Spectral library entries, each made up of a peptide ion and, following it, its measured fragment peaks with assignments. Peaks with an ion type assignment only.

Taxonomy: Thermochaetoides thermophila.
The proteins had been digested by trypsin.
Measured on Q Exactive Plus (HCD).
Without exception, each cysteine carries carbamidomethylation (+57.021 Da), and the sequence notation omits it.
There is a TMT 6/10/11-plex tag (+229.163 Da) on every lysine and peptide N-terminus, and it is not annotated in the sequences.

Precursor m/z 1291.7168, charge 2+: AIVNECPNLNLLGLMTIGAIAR
m/z 175.118 (I 215) y(1)
m/z 230.170 (I 468) cleaved tag
m/z 273.211 (I 275) a(1)
m/z 301.206 (I 769) b(1)
m/z 386.295 (I 278) a(2)
m/z 414.290 (I 1000) b(2)
m/z 485.365 (I 75) a(3)
m/z 487.297 (I 202) y(5)
m/z 513.359 (I 586) b(3)
m/z 600.376 (I 77) y(6)
m/z 627.402 (I 288) b(4)
m/z 701.427 (I 126) y(7)
m/z 728.449 (I 167) a(5)
m/z 756.444 (I 568) b(5)
m/z 832.472 (I 117) y(8)
m/z 888.476 (I 194) a(6)
m/z 898.465 (I 67) b(6)-18
m/z 916.473 (I 475) b(6)
m/z 1002.570 (I 257) y(10)
m/z 1115.656 (I 142) y(11)
m/z 1116.657 (I 158) y(11) 13C
m/z 1127.566 (I 94) b(8)
m/z 1228.739 (I 107) y(12)
m/z 1229.737 (I 145) y(12) 13C
m/z 1342.792 (I 81) y(13)
m/z 1467.772 (I 73) b(11)
m/z 1666.967 (I 205) y(16)
m/z 1667.964 (I 337) y(16) 13C
Reliability: 0.99